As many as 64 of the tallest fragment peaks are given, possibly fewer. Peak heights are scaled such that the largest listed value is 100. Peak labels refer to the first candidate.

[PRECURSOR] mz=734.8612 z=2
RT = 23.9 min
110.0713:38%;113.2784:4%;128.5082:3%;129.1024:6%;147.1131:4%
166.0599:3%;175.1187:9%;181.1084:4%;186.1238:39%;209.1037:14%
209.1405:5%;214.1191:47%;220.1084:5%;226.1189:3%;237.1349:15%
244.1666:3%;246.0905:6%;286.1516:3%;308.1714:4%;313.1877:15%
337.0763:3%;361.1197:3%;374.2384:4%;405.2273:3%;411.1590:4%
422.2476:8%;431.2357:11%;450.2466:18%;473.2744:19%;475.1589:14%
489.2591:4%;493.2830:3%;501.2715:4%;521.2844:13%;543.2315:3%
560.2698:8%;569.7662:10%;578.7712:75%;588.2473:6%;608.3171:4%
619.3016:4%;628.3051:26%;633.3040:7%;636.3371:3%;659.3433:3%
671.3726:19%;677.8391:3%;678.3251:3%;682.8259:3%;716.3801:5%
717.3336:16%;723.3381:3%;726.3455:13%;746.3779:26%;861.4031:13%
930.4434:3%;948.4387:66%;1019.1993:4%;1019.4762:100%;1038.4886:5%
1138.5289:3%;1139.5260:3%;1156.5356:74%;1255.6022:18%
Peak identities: y1 175.12, y4 431.24, y6 659.34, y7 746.38, y8 861.40, y9 948.44, y10 1019.48, y11 1156.54, y11++ 578.77, y12 1255.60, y12++ 628.31, y13++ 677.84, b2 214.12, b3 313.19, b4 450.25, b5 521.28, b6 608.32, b7 723.34, b10 1038.49, y2-NH3 286.15, y11-H2O 1138.53, y11-H2O++ 569.77, y12-H2O++ 619.30, a2 186.12, prec-NH3++ 726.35, internal HA-CO 181.11, internal HA 209.10, internal VH-CO 209.14, internal VH 237.13, internal VHA 308.17, internal HASD 411.16, imm H 110.07, y11-H2O 13C 1139.53
Match: NVVHASDSVEGAQR (0.99)
Modifications: none; Matched intensity: 79%; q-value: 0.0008; Species: Danio rerio; Measured neutral mass: 1467.708 Da; Order not shown by the fragments: V9-E10, G11-Q13

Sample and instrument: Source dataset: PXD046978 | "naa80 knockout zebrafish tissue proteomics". Sample species: Danio rerio. Proteolysis: trypsin. Instrument: Orbitrap Exploris 480 (fragmentation by HCD).